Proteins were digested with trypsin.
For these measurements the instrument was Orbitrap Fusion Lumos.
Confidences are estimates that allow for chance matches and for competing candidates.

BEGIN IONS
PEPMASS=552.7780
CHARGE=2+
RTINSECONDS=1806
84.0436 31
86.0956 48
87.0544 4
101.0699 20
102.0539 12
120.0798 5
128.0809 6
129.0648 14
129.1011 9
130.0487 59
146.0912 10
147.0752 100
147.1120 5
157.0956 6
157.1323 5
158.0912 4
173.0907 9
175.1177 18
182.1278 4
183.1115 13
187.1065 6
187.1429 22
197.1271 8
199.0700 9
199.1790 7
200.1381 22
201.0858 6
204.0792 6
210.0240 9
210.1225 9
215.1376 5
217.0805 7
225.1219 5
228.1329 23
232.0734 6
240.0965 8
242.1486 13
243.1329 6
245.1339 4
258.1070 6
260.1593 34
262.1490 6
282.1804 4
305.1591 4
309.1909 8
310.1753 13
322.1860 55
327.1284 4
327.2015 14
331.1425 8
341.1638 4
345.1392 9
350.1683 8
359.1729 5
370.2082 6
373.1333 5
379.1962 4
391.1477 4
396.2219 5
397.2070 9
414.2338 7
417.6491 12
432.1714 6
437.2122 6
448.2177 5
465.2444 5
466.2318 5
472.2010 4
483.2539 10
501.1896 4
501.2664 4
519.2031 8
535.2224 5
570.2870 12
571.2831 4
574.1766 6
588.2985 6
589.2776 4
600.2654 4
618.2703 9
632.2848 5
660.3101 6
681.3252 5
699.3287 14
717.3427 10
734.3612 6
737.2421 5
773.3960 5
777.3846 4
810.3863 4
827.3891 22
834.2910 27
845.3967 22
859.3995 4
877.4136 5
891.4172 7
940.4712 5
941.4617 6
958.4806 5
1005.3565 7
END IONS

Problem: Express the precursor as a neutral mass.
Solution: M = (m/z − 1.00728) × 2 = 1103.541 Da.

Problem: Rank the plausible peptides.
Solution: QVVSSSEQLQ
Conf.: confident
Other contenders: n/a

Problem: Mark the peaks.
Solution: 147.0752: y1 | 130.0487: y1-NH3 | 86.0956: imm(L/I) | 260.1593: y2 | 84.0436: imm(E-H2O) | 228.1329: b2 | 827.3891: b8-H2O | 200.1381: a2 | 845.3967: b8 | 101.0699: a1 | 699.3287: b7-H2O | 129.0648: y1-H2O | 327.2015: b3 | 242.1486: y2-H2O | 310.1753: b3-NH3 | 570.2870: b6-H2O | 102.0539: imm(E) | 717.3427: b7 | 483.2539: b5-H2O | 345.1392: SEQ internal | 199.0700: SE-H2O internal | 210.1225: b2-H2O | 397.2070: b4-NH3 | 240.0965: EQ-H2O internal | 309.1909: b3-H2O | 217.0805: SE internal | 414.2338: b4 | 941.4617: b9-NH3 | 370.2082: y3-H2O | 258.1070: EQ internal | 243.1329: y2-NH3 | 588.2985: b6 | 187.1065: VS internal | 432.1714: SSEQ internal | 877.4136: y8 | 958.4806: b9 | 940.4712: b9-H2O | 396.2219: b4-H2O | 327.1284: SEQ-H2O internal | 501.2664: b5 | 391.1477: SSSE internal | 859.3995: y8-H2O

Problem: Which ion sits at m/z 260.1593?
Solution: The peak at m/z 260.1593 is assigned to y2, which represents the last 2 residues (LQ), charge 1+.

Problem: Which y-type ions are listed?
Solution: y1, y2 and y8.

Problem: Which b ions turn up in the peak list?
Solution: b2, b3, b4, b5, b6, b7, b8 and b9.

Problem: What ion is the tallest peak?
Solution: m/z 147.0752 is y1: the last residue (Q), charge 1+.